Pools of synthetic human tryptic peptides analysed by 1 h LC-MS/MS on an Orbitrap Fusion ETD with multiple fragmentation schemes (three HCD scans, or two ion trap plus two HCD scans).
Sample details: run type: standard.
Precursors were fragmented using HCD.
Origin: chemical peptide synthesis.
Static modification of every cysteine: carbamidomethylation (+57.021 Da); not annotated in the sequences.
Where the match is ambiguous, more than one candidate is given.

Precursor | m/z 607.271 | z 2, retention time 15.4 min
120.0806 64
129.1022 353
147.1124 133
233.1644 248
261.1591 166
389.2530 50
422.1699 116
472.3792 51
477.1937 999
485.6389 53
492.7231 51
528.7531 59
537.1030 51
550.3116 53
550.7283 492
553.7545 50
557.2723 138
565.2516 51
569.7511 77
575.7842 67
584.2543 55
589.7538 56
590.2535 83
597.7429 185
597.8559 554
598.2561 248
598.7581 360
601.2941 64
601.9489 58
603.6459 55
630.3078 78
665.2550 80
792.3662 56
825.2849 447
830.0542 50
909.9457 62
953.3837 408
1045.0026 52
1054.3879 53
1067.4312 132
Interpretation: LFKCNECDK (confidence 99%)
Modified residues: only the fixed ones
Elemental formula: C50H80N14O17S2
Calculated monoisotopic mass: 1212.5267 Da
Explained intensity: 64%
Observed mass: 1212.527 Da
Order taken from the database: N5-E6, C7-D8
Matched peaks: y1 147.1124, y3 422.1699, y5 665.2550, y6 825.2849, y7 953.3837, y7²⁺ 477.1937, y8²⁺ 550.7283, b2 261.1591, b3 389.2530, b6 792.3662, b8 1067.4312, y1-H2O 129.1022, a2 233.1644, precursor-NH3²⁺ 598.7581, Imm-F 120.0806